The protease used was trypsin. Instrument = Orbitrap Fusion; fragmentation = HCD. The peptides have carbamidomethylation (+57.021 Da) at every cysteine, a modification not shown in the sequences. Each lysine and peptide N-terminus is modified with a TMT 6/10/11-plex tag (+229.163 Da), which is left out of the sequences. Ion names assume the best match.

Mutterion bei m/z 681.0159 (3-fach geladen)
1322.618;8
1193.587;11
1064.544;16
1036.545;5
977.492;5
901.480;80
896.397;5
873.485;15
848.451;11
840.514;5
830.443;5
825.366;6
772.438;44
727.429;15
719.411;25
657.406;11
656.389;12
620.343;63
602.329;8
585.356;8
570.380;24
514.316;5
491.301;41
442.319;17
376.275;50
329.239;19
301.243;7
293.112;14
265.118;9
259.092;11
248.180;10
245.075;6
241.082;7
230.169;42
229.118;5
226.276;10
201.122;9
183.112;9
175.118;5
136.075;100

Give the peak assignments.
376.28 [y1+] | 491.30 [y2+] | 620.34 [y3+] | 719.41 [y4+] | 848.45 [y5+] | 977.49 [y6+] | 329.24 [b1+] | 442.32 [b2+] | 570.38 [b3+] | 657.41 [b4+] | 772.44 [b5+] | 901.48 [b6+] | 1064.54 [b7+] | 1193.59 [b8+] | 1322.62 [b9+] | 602.33 [y3-H2O+] | 830.44 [y5-H2O+] | 301.24 [a1+] | 873.49 [a6+] | 1036.55 [a7+] | 201.12 [internal EV-CO] | 229.12 [internal EV] | 241.08 [internal EE-H2O] | 245.08 [internal DE] | 259.09 [internal EE] | 265.12 [internal EY-CO] | 293.11 [internal EY] | 136.08 [immonium Y] | 230.17 [cleaved tag]

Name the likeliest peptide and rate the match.
VLQSDEYEEVEDK (99%)

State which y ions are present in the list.
y1, y2, y3, y4, y5 and y6.

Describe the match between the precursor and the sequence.
The theoretical m/z is 681.0174, which gives an error of -2.3 ppm.

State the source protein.
Importin-8 (IPO8, O15397), residues 592 to 604.